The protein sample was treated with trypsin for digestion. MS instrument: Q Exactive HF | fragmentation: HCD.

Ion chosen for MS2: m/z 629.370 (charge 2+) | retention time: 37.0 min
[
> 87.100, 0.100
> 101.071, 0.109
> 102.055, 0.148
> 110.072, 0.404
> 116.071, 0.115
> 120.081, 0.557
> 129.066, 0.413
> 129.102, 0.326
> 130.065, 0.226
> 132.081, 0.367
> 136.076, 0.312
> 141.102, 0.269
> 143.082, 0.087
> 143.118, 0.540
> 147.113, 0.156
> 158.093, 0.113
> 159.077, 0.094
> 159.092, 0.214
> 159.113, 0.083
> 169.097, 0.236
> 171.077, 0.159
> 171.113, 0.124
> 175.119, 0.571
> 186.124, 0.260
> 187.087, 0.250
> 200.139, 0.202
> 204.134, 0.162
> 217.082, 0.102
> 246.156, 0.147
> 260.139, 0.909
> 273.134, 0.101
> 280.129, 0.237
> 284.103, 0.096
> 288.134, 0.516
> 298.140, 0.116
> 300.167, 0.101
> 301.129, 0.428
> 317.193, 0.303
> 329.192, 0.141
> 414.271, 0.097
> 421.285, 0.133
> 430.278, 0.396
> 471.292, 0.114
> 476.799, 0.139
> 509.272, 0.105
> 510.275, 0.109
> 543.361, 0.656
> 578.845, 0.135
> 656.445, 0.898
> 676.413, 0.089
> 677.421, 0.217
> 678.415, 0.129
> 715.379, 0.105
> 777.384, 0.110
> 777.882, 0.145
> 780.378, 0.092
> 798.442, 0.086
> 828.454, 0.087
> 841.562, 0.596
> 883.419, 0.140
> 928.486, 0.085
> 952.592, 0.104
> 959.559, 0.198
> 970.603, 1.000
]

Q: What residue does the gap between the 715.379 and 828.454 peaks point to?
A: Delta = 113.075; match: leucine or isoleucine (L/I) (residue mass 113.084).

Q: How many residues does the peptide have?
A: A total of 10 residues.

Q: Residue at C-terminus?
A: R = arginine.

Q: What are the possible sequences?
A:
  TWEK(+57.02)LLLAAR | probable

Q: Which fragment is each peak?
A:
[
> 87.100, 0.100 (n/a)
> 101.071, 0.109 (n/a)
> 102.055, 0.148 (imm(E))
> 110.072, 0.404 (n/a)
> 116.071, 0.115 (n/a)
> 120.081, 0.557 (n/a)
> 129.066, 0.413 (n/a)
> 129.102, 0.326 (n/a)
> 130.065, 0.226 (n/a)
> 132.081, 0.367 (n/a)
> 136.076, 0.312 (n/a)
> 141.102, 0.269 (n/a)
> 143.082, 0.087 (internal-AA)
> 143.118, 0.540 (n/a)
> 147.113, 0.156 (n/a)
> 158.093, 0.113 (y1-NH3)
> 159.077, 0.094 (n/a)
> 159.092, 0.214 (imm(W))
> 159.113, 0.083 (n/a)
> 169.097, 0.236 (n/a)
> 171.077, 0.159 (n/a)
> 171.113, 0.124 (n/a)
> 175.119, 0.571 (y1)
> 186.124, 0.260 (n/a)
> 187.087, 0.250 (n/a)
> 200.139, 0.202 (n/a)
> 204.134, 0.162 (n/a)
> 217.082, 0.102 (n/a)
> 246.156, 0.147 (y2)
> 260.139, 0.909 (a2)
> 273.134, 0.101 (n/a)
> 280.129, 0.237 (n/a)
> 284.103, 0.096 (n/a)
> 288.134, 0.516 (b2)
> 298.140, 0.116 (n/a)
> 300.167, 0.101 (y3-NH3)
> 301.129, 0.428 (n/a)
> 317.193, 0.303 (y3)
> 329.192, 0.141 (n/a)
> 414.271, 0.097 (n/a)
> 421.285, 0.133 (y7++)
> 430.278, 0.396 (y4)
> 471.292, 0.114 (n/a)
> 476.799, 0.139 (y8-H2O++)
> 509.272, 0.105 (n/a)
> 510.275, 0.109 (n/a)
> 543.361, 0.656 (y5)
> 578.845, 0.135 (y9++)
> 656.445, 0.898 (y6)
> 676.413, 0.089 (n/a)
> 677.421, 0.217 (n/a)
> 678.415, 0.129 (n/a)
> 715.379, 0.105 (b5)
> 777.384, 0.110 (n/a)
> 777.882, 0.145 (n/a)
> 780.378, 0.092 (n/a)
> 798.442, 0.086 (n/a)
> 828.454, 0.087 (b6)
> 841.562, 0.596 (y7)
> 883.419, 0.140 (n/a)
> 928.486, 0.085 (n/a)
> 952.592, 0.104 (y8-H2O)
> 959.559, 0.198 (n/a)
> 970.603, 1.000 (y8)
]

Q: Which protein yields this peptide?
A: Small ribosomal subunit protein uS2B (RPSA2, A0A8I5KQE6), residues 54 to 63 (not unique: other genes encoding it, 1).